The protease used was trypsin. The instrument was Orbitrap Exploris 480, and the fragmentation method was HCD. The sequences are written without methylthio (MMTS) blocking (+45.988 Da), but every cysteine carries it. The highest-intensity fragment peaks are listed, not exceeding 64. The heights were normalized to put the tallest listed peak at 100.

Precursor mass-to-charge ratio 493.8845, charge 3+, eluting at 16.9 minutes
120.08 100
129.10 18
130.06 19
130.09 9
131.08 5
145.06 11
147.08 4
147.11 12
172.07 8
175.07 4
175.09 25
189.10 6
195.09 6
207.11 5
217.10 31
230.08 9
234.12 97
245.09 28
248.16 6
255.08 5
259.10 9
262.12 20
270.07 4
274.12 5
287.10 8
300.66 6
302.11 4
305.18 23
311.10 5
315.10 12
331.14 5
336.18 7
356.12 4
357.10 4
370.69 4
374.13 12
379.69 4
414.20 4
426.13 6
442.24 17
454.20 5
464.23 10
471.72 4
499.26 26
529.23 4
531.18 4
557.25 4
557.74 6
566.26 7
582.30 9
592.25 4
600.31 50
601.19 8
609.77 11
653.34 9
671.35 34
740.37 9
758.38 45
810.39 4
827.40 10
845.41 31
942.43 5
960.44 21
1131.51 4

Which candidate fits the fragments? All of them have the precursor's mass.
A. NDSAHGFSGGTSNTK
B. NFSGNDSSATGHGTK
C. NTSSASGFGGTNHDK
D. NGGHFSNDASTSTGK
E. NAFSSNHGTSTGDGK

Choice B, NFSGNDSSATGHGTK. The b and y ions that match come to 3 for A, 17 for B, 2 for C, 4 for D and 1 for E.

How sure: 99%
Peak identities: 120.08 is imm F; 129.10 is y1-H2O; 130.09 is y1-NH3; 145.06 is internal SG; 147.08 is internal SS-CO; 147.11 is y1; 172.07 is internal GN; 175.07 is internal SS; 195.09 is internal GH; 230.08 is internal ND; 234.12 is a2; 245.09 is b2-NH3; 248.16 is y2; 259.10 is internal SGN; 262.12 is b2; 287.10 is internal GND; 300.66 is y6^2; 305.18 is y3; 331.14 is b3-H2O; 336.18 is y7^2; 370.69 is y8-H2O^2; 374.13 is internal SGND; 379.69 is y8^2; 414.20 is y9-H2O^2; 442.24 is y4; 471.72 is y10-H2O^2; 499.26 is y5; 529.23 is y11-NH3^2; 557.25 is y12-H2O^2; 557.74 is y12-NH3^2; 566.26 is y12^2; 582.30 is y6-H2O; 600.31 is y6; 609.77 is y13^2; 653.34 is y7-H2O; 671.35 is y7; 740.37 is y8-H2O; 758.38 is y8; 827.40 is y9-H2O; 845.41 is y9; 942.43 is y10-H2O; 960.44 is y10; 1131.51 is y12